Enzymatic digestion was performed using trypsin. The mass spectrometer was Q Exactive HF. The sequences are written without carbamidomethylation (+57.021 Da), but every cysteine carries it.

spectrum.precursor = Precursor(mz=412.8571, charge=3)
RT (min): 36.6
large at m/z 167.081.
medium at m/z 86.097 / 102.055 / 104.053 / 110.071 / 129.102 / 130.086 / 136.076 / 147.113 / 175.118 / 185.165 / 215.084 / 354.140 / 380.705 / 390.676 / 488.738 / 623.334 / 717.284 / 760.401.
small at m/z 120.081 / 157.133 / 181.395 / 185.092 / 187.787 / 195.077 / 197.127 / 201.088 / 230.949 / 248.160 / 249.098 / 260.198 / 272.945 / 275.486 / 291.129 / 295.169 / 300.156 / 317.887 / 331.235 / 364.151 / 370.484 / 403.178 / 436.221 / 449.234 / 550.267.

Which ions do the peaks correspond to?
86.097: L/I immonium, 102.055: a1, 104.053: M immonium, 110.071: H immonium, 129.102: y1-18, 130.086: y1-17, 136.076: Y immonium, 147.113: y1, 201.088: internal EA, 260.198: y2, 331.235: y3, 354.140: internal SEH, 364.151: internal YEA, 380.705: y6^2, 436.221: y7-18^2, 488.738: y8^2, 623.334: y5, 760.401: y6

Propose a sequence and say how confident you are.
EMSEHYEALK
Confidence: very strong, 99%